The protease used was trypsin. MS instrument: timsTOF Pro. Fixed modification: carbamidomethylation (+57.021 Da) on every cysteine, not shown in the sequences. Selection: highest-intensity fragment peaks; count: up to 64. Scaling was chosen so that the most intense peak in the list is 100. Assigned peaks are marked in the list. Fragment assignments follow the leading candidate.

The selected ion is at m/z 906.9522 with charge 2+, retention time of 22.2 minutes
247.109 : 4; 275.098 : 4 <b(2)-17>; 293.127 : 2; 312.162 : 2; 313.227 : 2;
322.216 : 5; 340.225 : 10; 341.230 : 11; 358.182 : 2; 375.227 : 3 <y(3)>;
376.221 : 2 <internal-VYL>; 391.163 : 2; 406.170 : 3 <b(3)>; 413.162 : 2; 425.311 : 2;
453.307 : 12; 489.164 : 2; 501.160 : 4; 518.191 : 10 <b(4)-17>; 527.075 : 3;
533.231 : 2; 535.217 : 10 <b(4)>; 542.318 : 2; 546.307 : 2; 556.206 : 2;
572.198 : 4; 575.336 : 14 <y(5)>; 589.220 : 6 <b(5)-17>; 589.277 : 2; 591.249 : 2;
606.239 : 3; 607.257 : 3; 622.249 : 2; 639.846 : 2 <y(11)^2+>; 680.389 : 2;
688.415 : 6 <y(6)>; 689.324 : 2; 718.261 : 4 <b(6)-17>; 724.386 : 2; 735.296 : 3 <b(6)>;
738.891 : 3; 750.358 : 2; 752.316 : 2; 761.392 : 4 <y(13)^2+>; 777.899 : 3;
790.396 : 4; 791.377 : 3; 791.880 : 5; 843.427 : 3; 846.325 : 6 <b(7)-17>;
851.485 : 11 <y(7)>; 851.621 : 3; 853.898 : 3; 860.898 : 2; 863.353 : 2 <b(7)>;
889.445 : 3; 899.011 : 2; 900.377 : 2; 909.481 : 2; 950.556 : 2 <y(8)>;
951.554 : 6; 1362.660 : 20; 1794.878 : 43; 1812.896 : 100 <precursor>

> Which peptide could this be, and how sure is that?
1) QYNEAEQVYLSLLDK, 0.99

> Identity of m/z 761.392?
mz=761.392; ion=y(13)^2+; description=the last 13 residues (NEAEQVYLSLLDK), charge 2+

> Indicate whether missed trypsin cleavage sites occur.
No missed cleavages.

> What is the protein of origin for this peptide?
26S proteasome regulatory subunit RPN6 (RPN6, Q12377), residues 19 to 33.